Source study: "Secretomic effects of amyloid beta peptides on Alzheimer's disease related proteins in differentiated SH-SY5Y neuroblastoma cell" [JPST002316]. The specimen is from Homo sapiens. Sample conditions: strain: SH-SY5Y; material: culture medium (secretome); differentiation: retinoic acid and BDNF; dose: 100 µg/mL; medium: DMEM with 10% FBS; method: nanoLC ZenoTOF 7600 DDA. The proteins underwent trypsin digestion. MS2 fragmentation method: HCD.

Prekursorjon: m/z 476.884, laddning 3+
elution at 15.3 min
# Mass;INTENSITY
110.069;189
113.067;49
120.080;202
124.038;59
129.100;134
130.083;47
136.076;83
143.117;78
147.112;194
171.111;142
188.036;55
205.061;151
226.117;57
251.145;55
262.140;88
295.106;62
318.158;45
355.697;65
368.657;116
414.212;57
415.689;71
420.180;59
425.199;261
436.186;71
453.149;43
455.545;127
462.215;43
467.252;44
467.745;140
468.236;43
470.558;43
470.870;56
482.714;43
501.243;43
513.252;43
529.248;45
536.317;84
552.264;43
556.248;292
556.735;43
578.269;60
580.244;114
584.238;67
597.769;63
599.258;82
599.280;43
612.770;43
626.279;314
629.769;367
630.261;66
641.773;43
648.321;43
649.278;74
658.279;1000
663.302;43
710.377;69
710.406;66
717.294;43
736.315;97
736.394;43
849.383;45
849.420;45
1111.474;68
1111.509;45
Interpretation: LGM[Oxidation]FDLHYC[Propionamide]DK (prob. 90%)
Chemical formula: C63H93N15O19S2
Monoisotopic mass: 1427.6214 Da
Matched intensity: 66%
From protein: Alpha-1-antiproteinase (SERPINA1, P34955)
Protein positions: 246-256
Organism: Bos taurus
Neutral mass: 1427.630 Da
Fragment ions:
mz,ion
658.279,y10++
629.769,y9++
626.279,y10-CH4SO++
556.248,y8++
425.199,y6++
120.080,imm. F
147.112,y1+
110.069,imm. H
171.111,b2+
368.657,y5++
580.244,b5+
736.315,y5+
262.140,y2+
136.076,imm. Y
599.258,y4+
143.117,a2+
649.278,y10-H2O++
415.689,b7++
436.186,y3+
1111.474,y8+
597.769,y9-CH4SO++
420.180,y9+++
414.212,internal LHY
470.870,p-H2O+++
849.383,y6+
482.714,y7++
641.773,b10++